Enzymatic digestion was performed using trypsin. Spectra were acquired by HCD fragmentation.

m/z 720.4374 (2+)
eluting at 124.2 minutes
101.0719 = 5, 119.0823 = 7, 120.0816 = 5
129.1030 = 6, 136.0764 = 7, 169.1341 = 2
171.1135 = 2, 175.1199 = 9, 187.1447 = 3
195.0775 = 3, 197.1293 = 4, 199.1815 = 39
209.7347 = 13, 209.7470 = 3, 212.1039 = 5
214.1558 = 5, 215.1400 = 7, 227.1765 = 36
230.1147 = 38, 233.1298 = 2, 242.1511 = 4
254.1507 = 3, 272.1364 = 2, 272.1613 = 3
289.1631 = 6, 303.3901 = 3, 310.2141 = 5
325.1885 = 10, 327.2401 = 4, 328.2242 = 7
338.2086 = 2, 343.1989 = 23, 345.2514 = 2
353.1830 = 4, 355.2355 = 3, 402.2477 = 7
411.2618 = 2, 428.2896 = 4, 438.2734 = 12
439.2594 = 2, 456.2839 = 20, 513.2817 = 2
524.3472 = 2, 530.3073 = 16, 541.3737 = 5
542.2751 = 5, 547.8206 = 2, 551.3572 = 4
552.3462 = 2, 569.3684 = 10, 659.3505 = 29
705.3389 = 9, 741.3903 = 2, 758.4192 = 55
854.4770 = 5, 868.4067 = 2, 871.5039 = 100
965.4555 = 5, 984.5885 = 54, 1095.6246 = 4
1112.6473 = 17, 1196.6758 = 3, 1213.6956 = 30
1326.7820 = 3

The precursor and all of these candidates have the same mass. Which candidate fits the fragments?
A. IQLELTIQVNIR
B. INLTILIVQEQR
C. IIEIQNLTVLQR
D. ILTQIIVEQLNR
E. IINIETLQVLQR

D, that is, ILTQIIVEQLNR.

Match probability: 0.99
Fragment ions: 101.0719 (imm Q) | 175.1199 (y1) | 187.1447 (internal LT-28) | 197.1293 (internal LT-18) | 199.1815 (a2) | 212.1039 (internal TQ-18) | 214.1558 (internal QI-28) | 215.1400 (internal LT) | 227.1765 (b2) | 230.1147 (internal TQ) | 242.1511 (internal QI) | 272.1364 (y2-17) | 289.1631 (y2) | 310.2141 (b3-18) | 325.1885 (internal LTQ-18) | 328.2242 (b3) | 343.1989 (internal LTQ) | 355.2355 (internal QII) | 402.2477 (y3) | 428.2896 (a4) | 438.2734 (b4-18) | 439.2594 (b4-17) | 456.2839 (b4) | 513.2817 (y4-17) | 530.3073 (y4) | 541.3737 (a5) | 547.8206 (y9-18^2) | 551.3572 (b5-18) | 552.3462 (b5-17) | 569.3684 (b5) | 659.3505 (y5) | 741.3903 (y6-17) | 758.4192 (y6) | 854.4770 (y7-17) | 871.5039 (y7) | 984.5885 (y8) | 1095.6246 (y9-17) | 1112.6473 (y9) | 1196.6758 (y10-17) | 1213.6956 (y10) | 1326.7820 (y11)